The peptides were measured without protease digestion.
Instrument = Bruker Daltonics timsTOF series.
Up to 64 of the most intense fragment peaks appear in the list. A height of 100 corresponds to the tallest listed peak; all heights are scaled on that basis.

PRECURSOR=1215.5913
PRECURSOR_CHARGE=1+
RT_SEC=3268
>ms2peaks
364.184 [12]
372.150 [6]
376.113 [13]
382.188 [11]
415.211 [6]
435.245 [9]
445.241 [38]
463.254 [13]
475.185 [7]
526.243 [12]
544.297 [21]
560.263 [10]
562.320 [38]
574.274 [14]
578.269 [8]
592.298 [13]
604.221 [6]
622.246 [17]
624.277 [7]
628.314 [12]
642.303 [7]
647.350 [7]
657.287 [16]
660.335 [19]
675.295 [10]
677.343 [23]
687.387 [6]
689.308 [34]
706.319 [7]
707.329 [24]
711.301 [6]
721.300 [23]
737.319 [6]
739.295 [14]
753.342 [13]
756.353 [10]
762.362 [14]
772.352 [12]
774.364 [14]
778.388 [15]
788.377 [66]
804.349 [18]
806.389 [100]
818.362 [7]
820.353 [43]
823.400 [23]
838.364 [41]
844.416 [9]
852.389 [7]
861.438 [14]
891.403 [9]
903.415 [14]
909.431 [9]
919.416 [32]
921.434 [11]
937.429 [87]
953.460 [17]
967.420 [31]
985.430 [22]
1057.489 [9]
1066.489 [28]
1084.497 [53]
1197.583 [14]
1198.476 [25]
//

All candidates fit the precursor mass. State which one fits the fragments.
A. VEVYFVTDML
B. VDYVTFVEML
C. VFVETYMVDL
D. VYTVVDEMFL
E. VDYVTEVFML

VYTVVDEMFL, listed as D. Matched b and y ions stand at 3 for A, 3 for B, 1 for C, 9 for D and 5 for E.

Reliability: 99%
Fragment ions: 364.184 -> b3; 376.113 -> internal DEM; 415.211 -> internal TVVD; 463.254 -> b4; 475.185 -> internal VDEM; 562.320 -> b5; 677.343 -> b6; 753.342 -> y6; 778.388 -> a7; 788.377 -> b7-H2O; 806.389 -> b7; 909.431 -> a8; 919.416 -> b8-H2O; 937.429 -> b8; 953.460 -> y8; 1066.489 -> b9-H2O; 1084.497 -> b9; 1197.583 -> precursor-H2O